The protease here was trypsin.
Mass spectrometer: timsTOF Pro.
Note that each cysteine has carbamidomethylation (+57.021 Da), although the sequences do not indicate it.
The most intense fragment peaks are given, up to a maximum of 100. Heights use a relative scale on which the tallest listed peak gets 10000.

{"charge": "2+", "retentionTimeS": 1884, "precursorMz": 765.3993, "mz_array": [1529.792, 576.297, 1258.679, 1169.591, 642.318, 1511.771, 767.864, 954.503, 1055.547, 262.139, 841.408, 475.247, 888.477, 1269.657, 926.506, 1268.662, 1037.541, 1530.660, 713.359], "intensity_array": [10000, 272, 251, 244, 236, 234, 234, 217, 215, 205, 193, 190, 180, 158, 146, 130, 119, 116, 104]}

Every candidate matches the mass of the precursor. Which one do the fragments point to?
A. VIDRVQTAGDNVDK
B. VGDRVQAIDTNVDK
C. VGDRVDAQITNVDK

Candidate C, VGDRVDAQITNVDK.

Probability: 0.99
Fragment matches:
  262.139 y2
  475.247 y4
  576.297 y5
  888.477 y8
  1258.679 y11
  642.318 b6
  713.359 b7
  841.408 b8
  954.503 b9
  1055.547 b10
  1169.591 b11
  1268.662 b12
  1037.541 b10-H2O
  926.506 a9
  1529.792 precursor
  1269.657 b12 M+1